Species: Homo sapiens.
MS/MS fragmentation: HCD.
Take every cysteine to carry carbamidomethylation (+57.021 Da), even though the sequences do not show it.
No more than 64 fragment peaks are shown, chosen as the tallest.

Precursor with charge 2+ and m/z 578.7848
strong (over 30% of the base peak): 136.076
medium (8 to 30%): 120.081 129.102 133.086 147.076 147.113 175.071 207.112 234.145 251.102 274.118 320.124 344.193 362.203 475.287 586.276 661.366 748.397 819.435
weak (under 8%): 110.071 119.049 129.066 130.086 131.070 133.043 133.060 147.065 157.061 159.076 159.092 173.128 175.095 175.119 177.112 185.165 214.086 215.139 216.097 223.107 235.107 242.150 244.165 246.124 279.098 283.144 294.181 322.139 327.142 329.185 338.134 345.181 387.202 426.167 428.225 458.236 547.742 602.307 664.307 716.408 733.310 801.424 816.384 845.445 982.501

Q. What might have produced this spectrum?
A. SSYASWIQSK (99%)

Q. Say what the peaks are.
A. 136.08 [imm. Y] | 748.40 [y6] | 819.44 [y7] | 320.12 [b3-H2O] | 147.08 [a2] | 251.10 [int. SY] | 207.11 [int. YA-CO] | 475.29 [y4] | 362.20 [y3] | 129.10 [y1-H2O] | 147.11 [y1] | 234.15 [y2] | 175.07 [b2] | 274.12 [int. SW] | 344.19 [y3-H2O] | 661.37 [y5] | 223.11 [int. SY-CO] | 982.50 [y8] | 130.09 [y1-NH3] | 235.11 [int. YA] | 338.13 [b3] | 159.09 [imm. W] | 242.15 [int. IQ] | 387.20 [int. SWI] | 801.42 [y7-H2O] | 159.08 [int. AS] | 329.19 [int. IQS] | 246.12 [int. SW-CO] | 157.06 [b2-H2O] | 216.10 [int. QS] | 322.14 [int. SYA] | 458.24 [int. ASWI]

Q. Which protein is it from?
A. Prostasin (PRSS8, Q16651), residues 275 to 284.

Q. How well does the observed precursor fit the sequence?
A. Compared with the calculated m/z (578.7853), the error amounts to -0.9 ppm.

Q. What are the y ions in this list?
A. y1, y2, y3, y4, y5, y6, y7 and y8.